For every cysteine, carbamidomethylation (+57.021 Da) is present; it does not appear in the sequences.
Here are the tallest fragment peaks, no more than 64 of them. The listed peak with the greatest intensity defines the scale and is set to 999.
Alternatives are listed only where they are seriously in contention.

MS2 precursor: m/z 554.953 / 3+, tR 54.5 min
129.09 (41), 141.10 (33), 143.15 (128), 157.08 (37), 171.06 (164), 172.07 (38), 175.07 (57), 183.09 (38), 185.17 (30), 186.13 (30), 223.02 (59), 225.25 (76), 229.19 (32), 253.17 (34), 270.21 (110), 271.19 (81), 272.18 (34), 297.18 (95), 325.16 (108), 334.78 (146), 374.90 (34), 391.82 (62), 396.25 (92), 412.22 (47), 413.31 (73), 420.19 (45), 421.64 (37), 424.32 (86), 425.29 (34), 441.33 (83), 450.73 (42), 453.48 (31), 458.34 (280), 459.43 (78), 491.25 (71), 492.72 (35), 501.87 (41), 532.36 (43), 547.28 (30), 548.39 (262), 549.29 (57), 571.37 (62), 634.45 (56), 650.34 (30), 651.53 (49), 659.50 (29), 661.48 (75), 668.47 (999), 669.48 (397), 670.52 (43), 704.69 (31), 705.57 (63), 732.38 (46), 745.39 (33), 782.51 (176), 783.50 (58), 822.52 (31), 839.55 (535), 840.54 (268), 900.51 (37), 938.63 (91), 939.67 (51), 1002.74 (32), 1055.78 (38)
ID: YGLPGSTSPAALGASASR (prob. 0.90)
Molecular formula: C71H115N21O25
Calculated monoisotopic mass: 1661.8373 Da
Explained intensity: 13%
Bond coverage: 7 of 17
Source protein: Uncharacterized protein (TGME49_234250, S8ETW5)
Protein's organism: Toxoplasma gondii
Measured neutral mass: 1661.837 Da
Residues the ladder does not order: Y1-S8, P9-A10, S15-S17
Explained peaks:
175.07  y1
420.19  y4
491.25  y5
548.39  y6
661.48  y7
732.38  y8
900.51  y10
1002.74  b11
501.87  b11++
413.31  b4-H2O
549.29  y6 13C

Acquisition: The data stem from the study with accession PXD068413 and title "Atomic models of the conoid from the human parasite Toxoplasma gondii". Derived from Toxoplasma gondii. Digestion of the proteins employed trypsin. Tandem mass spectra were obtained on Orbitrap Eclipse. Fragments were measured at unit resolution, so match them within 0.5 m/z.